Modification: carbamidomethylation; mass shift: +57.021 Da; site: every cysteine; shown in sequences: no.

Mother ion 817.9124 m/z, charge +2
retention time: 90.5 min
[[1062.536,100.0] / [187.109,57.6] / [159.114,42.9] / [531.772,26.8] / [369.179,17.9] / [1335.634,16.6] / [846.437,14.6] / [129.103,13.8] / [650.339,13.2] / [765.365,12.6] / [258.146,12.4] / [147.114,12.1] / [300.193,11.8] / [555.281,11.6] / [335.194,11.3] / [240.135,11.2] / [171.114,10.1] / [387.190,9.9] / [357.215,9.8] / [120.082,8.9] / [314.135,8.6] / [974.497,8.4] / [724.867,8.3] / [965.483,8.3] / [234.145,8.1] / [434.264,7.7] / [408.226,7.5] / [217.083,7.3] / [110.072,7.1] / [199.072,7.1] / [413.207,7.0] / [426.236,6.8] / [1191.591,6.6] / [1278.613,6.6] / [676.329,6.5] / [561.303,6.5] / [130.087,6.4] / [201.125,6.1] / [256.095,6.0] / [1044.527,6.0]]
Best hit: SVLGSEPSLDSEVTSK
How sure: 99%
Mass error: +3.4 ppm
Bond coverage: 12 of 15
From protein: Dipeptidyl peptidase 3 (DPP3, Q9NY33)
Protein positions: 218-233
Order not shown by the fragments: S1-V2, S8-L9, S11-E12
Identified fragments:
y1-H2O 129.10
y1-NH3 130.09
y1 147.11
a2 159.11
int(LG) 171.11
b2 187.11
int(SE-H2O) 199.07
int(SL) 201.13
int(SE) 217.08
y2 234.15
int(LGS-H2O) 240.14
int(LGS) 258.15
b3 300.19
int(SEP) 314.14
y3 335.19
b4 357.22
int(LGSE) 387.19
int(PSLD) 413.21
b5-H2O 426.24
y4 434.26
y10 2+ 531.77
b6-H2O 555.28
y6 650.34
y14 2+ 724.87
y7 765.37
y9 965.48
y10-H2O 1044.53
y10 1062.54
y11 1191.59
y12 1278.61
y13 1335.63

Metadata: The sample is from Homo sapiens. The sample: method: Q Exactive, LC-MS/MS. Which fragmentation method? HCD.